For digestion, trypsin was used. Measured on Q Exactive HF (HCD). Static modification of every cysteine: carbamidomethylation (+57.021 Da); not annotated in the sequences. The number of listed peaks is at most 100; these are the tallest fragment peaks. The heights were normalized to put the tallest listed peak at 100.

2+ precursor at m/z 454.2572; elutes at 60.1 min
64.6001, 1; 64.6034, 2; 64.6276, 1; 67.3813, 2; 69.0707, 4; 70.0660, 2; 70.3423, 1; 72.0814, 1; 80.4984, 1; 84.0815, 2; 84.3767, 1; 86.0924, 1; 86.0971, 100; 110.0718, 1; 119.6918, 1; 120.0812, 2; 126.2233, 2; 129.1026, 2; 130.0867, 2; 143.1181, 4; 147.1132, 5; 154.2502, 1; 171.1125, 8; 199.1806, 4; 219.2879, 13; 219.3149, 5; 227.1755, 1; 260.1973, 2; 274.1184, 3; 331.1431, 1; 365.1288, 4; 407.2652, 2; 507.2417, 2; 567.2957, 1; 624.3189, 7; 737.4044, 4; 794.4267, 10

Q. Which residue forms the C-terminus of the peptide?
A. K, lysine.

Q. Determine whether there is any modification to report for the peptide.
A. Nope.

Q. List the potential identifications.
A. IGLGCFLK (high)

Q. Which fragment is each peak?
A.
ion	m/z
imm. K-NH3	84.08
imm. L/I	86.10
imm. F	120.08
y1-H2O	129.10
y1-NH3	130.09
a2	143.12
y1	147.11
b2	171.11
y2	260.20
int LGC	331.14
int GCF	365.13
y3	407.27
y4	567.30
y5	624.32
y6	737.40
y7	794.43

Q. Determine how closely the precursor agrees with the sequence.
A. Against the calculated m/z of 454.2571, the error is +0.2 ppm.

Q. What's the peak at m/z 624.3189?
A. The signal at m/z 624.3189 corresponds to y5, namely the last 5 residues (GCFLK), charge 1+.

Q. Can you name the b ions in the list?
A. b2.